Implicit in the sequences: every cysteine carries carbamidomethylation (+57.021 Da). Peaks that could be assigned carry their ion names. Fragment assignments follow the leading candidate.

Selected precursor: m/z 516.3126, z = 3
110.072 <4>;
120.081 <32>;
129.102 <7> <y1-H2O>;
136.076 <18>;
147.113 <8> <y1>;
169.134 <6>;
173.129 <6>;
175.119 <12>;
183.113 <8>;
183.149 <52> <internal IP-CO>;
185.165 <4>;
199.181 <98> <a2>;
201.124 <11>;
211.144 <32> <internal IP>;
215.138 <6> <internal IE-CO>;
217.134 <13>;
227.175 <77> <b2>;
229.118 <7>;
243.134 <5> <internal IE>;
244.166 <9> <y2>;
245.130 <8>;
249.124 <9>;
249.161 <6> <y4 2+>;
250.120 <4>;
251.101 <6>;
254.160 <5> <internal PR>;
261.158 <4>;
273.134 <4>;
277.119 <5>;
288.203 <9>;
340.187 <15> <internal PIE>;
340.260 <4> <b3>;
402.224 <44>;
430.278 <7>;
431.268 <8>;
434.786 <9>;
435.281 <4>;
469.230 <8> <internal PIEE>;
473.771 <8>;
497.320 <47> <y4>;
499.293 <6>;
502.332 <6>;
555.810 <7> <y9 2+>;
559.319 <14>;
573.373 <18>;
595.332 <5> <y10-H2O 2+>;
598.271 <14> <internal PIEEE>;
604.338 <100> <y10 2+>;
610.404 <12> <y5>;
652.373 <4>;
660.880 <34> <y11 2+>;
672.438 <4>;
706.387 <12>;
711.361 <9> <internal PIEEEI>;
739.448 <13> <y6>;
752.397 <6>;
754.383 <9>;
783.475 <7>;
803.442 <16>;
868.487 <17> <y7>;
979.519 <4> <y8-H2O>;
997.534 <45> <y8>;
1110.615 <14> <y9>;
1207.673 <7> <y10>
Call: IIIPIEEEIPRPK
Confidence: firm
Competing matches: nothing close
Mods: none | Chemical formula: C72H123N17O20 | Explained intensity: 66% | Bonds covered: 10 of 12 | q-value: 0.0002 | Organism: Psylliodes chrysocephalus

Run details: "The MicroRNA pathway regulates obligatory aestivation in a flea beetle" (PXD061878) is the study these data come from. Taxon: Psylliodes chrysocephalus. Experimental condition: material: whole body, adult females (pool of 4). The enzyme used for digestion was trypsin. Measured on Q Exactive (HCD).